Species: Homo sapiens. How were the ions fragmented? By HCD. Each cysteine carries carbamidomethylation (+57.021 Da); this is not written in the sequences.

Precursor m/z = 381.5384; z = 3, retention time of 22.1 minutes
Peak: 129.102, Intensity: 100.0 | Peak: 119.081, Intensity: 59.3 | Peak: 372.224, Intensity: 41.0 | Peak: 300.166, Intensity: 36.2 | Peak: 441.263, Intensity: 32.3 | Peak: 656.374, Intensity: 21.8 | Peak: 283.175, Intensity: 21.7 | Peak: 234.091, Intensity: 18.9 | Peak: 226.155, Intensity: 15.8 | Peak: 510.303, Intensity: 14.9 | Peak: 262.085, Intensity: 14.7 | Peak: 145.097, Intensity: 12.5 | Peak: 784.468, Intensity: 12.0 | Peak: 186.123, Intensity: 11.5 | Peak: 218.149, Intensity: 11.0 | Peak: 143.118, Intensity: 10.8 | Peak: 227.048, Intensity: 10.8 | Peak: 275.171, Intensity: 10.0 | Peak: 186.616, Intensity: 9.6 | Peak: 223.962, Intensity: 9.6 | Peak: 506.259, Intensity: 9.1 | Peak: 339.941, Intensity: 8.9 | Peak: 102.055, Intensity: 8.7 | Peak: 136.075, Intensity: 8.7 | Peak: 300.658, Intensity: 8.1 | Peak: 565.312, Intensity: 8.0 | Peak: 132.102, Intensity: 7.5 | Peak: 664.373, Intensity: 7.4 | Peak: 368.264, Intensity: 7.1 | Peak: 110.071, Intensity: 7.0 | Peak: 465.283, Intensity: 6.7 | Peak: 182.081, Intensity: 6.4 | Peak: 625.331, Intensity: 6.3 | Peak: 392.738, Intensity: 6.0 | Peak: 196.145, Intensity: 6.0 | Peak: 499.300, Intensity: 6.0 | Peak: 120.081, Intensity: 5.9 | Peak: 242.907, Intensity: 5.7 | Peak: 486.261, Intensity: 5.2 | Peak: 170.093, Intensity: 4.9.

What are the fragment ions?
186.616 -> y4++, 218.149 -> y2+, 234.091 -> a2+, 262.085 -> b2+, 275.171 -> y3+, 283.175 -> int(PKG), 372.224 -> y4+, 392.738 -> y8++, 441.263 -> y9++, 486.261 -> y5+, 510.303 -> int(PKGLN), 656.374 -> y7+, 784.468 -> y8+

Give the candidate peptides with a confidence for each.
TCPKGLNPGKA (very high)

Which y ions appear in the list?
y2, y3, y4, y5, y7, y8 and y9.

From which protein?
Succinate dehydrogenase [ubiquinone] iron-sulfur subunit, mitochondrial (SDHB, P21912), residues 252 to 262.

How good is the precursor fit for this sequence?
The theoretical value, m/z 381.5377, yields a relative error of +1.7 ppm.